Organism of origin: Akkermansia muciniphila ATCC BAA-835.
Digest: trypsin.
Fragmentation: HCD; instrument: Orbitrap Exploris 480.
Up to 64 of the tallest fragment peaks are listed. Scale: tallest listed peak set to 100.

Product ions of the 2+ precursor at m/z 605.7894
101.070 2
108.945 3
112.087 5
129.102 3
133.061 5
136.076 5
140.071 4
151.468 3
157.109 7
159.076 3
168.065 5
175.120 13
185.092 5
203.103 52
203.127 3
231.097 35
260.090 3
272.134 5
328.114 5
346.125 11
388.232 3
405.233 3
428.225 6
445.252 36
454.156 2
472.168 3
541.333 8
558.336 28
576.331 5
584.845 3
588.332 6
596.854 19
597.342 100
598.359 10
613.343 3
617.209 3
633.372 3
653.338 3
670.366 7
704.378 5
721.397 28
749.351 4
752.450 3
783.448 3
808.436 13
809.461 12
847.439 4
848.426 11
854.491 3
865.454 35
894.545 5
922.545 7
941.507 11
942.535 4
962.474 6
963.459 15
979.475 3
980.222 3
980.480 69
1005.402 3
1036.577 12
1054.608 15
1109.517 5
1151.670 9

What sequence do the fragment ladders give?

Precursor m/z = 605.7894, charge = 2+, neutral mass = 1209.564 Da.

y ladder (C-terminus first), start = water + proton (19.018):
y1 133.061: +114.043 = N
y3 388.232: +255.171 = possibly R + V (order not shown)
y4 445.252: +57.020 = G
y5 558.336: +113.084 = L/I
y6 721.397: +163.061 = Y
y7 808.436: +87.039 = S
y8 865.454: +57.018 = G
y9 980.480: +115.026 = D
y10 1109.517: +129.037 = E
Remaining mass between the last y ion and MH+: 101.05 = T

For the b series, read from the N-terminus and start from a proton (1.007):
b2 231.097: +230.090 = possibly E + T, or M + V (order not shown)
b3 346.125: +115.028 = D

Reading, N- to C-terminus: TEDGSYLG[255.171]N (unresolved stretches are given as masses). Each L may be isoleucine.

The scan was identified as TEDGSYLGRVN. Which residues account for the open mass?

RV accounts for the 255.171 gap (calc. 255.170).
The whole peptide comes to 1209.563 Da, against 1209.564 measured.

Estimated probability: 0.99
Identified fragments:
- y1, 133.061
- y3, 388.232
- y4, 445.252
- y5, 558.336
- y6, 721.397
- y7, 808.436
- y8, 865.454
- y9, 980.480
- y10, 1109.517
- b2, 231.097
- b3, 346.125
- y4-NH3, 428.225
- y6-NH3, 704.378
- y8-H2O, 847.439
- y8-NH3, 848.426
- y9-H2O, 962.474
- y9-NH3, 963.459
- b3-H2O, 328.114
- b5-H2O, 472.168
- a2, 203.103
- int. DGS, 260.090
- imm R-NH3, 112.087
- imm Y, 136.076
Probably mixed in: RLSALGPGGLNR, 2+, precursor 605.85. Ions: y1 175.120, y6 613.343, y7 670.366, y8 783.448, b9 809.461, b10 922.545, y11 1054.608